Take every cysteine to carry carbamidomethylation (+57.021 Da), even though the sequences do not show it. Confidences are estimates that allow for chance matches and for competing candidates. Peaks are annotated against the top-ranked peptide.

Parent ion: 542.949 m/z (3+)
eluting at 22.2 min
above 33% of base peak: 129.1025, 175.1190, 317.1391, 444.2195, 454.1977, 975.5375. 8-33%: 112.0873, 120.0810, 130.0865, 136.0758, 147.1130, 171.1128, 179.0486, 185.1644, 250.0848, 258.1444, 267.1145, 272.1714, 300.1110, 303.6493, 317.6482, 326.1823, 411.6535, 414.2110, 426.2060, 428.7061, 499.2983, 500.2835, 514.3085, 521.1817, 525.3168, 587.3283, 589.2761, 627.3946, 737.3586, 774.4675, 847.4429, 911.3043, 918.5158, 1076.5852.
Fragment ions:
  147.1130 y1+ +K
  514.3085 y4+ +RPN
  627.3946 y5+ +I
  774.4675 y6+ +F
  918.5158 y8+ +GS
  975.5375 y9+ +G
  1076.5852 y10+ +T
  587.3283 y11++ +P
  317.1391 b2+ +CR
  454.1977 b3+ +H
  129.1025 y1-H2O+
  130.0865 y1-NH3+
  300.1110 b2-NH3+
  317.6482 b5-H2O++
  426.2060 a3+
  112.0873 imm(R-NH3)
  120.0810 imm(F)
Interpretation: CRHPTGGSFIRPNK
Chance of being right: 99%
Chemical formula: C69H111N25O19S | Share of listed intensity explained: 51% | Cleavages seen: 9 of 13

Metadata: organism=Homo sapiens. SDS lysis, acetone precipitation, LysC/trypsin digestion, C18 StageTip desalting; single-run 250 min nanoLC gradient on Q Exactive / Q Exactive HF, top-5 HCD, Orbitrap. Recorded for this sample: material: cell line; strain: OVSAHO. Proteins were cut into peptides with trypsin. Spectra were acquired by HCD fragmentation.